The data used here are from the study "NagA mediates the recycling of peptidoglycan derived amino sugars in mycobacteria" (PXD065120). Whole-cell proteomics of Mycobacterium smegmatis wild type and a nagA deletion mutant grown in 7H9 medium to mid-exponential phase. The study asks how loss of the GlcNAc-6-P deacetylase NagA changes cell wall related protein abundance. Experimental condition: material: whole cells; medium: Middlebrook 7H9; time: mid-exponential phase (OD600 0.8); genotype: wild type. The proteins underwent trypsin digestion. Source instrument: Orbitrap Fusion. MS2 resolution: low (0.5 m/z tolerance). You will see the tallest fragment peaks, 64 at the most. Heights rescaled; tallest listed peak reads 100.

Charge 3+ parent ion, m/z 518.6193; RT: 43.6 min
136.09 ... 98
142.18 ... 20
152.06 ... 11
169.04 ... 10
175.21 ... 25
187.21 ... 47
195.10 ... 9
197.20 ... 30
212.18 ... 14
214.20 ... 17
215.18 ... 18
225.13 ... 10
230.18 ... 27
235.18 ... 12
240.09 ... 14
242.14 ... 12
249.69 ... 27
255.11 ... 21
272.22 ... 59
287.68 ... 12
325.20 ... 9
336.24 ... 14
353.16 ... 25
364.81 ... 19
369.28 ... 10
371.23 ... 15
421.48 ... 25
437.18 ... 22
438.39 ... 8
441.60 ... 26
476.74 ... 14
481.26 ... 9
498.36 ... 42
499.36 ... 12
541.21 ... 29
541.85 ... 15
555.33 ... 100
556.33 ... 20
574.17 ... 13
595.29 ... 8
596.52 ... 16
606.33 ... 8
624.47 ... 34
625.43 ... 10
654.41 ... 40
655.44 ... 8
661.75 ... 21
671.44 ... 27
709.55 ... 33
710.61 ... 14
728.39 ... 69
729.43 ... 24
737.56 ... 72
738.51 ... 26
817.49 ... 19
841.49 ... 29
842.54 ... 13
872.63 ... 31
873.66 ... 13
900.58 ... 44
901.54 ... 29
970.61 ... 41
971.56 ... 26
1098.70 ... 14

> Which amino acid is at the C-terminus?
Arginine (R)

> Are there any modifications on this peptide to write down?
No.

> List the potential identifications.
LTQLQEIGPHYVR
Confidence in the match: 99%
Other possibilities: none

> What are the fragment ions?
mz,ion
175.21,y1
437.18,y3
287.68,y4++
671.44,y5
336.24,y5++
728.39,y6
364.81,y6++
841.49,y7
421.48,y7++
970.61,y8
1098.70,y9
606.33,y10++
215.18,b2
654.41,y5-NH3
197.20,b2-H2O
187.21,a2
136.09,Imm-Y
655.44,y5-NH3 isotope
729.43,y6 isotope
842.54,y7 isotope
971.56,y8 isotope

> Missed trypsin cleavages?
No missed sites.

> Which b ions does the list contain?
b2.

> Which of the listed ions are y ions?
y1, y3, y4, y5, y6, y7, y8, y9 and y10.